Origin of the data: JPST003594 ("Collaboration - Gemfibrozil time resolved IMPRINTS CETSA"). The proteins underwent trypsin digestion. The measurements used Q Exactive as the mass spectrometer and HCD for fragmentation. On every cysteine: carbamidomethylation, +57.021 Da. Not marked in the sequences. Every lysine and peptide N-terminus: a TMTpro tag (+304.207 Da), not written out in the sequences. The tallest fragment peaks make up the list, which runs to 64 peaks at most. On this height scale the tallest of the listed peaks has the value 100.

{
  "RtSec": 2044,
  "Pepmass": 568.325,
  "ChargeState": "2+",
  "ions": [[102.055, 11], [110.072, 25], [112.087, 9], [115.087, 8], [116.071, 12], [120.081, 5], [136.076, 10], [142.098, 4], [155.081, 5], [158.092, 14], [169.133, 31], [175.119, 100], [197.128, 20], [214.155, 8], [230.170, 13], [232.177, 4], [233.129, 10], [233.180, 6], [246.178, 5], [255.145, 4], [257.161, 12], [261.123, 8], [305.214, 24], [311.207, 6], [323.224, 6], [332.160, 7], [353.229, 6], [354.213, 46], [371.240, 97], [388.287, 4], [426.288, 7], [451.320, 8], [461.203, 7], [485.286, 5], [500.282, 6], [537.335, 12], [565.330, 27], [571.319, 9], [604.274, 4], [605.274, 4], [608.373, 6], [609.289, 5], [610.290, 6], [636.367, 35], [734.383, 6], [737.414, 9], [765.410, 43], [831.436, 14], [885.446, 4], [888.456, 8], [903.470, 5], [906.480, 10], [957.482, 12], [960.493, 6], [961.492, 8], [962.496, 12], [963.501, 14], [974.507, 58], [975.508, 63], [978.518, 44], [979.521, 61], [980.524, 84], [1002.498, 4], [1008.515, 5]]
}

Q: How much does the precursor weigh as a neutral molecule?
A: 1134.635 Da, where the mass equals 2 times (m/z − 1.00728).

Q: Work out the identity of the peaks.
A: 175.119 -> y1 +R | 371.240 -> y3 +PV | 500.282 -> y4 +E | 571.319 -> y5 +A | 734.383 -> y6 +Y | 565.330 -> b2 +PY | 636.367 -> b3 +A | 765.410 -> b4 +E | 158.092 -> y1-17 | 257.161 -> y2-17 | 353.229 -> y3-18 | 354.213 -> y3-17 | 537.335 -> a2 | 608.373 -> a3 | 737.414 -> a4 | 461.203 -> int(YAEP) | 102.055 -> immonium E | 112.087 -> immonium R-17 | 136.076 -> immonium Y | 305.214 -> whole tag

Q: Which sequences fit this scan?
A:
- PYAEPVR (confidence 98%)